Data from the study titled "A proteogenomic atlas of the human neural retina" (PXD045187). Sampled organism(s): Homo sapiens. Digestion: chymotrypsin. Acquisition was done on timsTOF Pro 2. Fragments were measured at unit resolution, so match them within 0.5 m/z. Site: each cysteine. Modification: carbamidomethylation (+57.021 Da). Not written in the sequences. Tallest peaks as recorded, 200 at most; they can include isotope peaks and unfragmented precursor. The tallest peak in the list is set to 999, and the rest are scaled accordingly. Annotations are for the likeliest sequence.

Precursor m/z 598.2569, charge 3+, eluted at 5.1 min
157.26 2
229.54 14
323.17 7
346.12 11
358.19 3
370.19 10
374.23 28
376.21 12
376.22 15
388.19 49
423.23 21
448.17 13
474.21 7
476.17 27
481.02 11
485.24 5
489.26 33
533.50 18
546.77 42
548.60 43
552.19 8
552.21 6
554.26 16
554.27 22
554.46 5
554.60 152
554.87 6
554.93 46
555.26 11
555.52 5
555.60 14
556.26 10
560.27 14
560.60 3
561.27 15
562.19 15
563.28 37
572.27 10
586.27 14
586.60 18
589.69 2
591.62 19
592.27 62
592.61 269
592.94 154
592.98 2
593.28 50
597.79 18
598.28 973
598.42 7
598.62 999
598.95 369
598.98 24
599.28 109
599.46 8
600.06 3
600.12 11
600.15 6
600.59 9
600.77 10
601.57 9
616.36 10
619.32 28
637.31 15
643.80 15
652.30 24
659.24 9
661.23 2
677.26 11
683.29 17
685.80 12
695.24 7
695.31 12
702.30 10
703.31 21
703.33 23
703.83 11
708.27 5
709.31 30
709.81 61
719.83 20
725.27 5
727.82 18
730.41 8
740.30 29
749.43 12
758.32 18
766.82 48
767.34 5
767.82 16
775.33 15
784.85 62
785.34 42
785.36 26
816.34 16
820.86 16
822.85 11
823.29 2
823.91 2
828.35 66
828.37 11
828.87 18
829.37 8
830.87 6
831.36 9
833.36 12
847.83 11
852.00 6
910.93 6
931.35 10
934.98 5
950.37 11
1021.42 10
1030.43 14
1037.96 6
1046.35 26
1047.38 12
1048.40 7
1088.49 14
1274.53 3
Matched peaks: 376.22 is y3, 619.32 is y5, 374.23 is y6++, 489.26 is y8++, 546.77 is y9++, 703.33 is y12++, 784.85 is y13++, 828.35 is y14++, 388.19 is b3, 485.24 is b4, 572.27 is b5, 816.34 is b7, 931.35 is b8, 1046.35 is b9, 709.31 is b12++, 766.82 is b13++, 830.87 is b14++, 554.60 is b14+++, 370.19 is b3-H2O, 683.29 is b6-H2O, 592.61 is prec-H2O+++, 1047.38 is b9 iso1
Best match: HSYPSEDDDKKDDKN
Est. probability: 99%
Not ruled out: none found
Modifications: none | Formula: C73H109N21O32 | Calculated mass: 1791.7548 Da | Bonds covered: 13 of 14 | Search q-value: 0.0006 | Protein match: Chromobox protein homolog 1 (CBX1, P83916)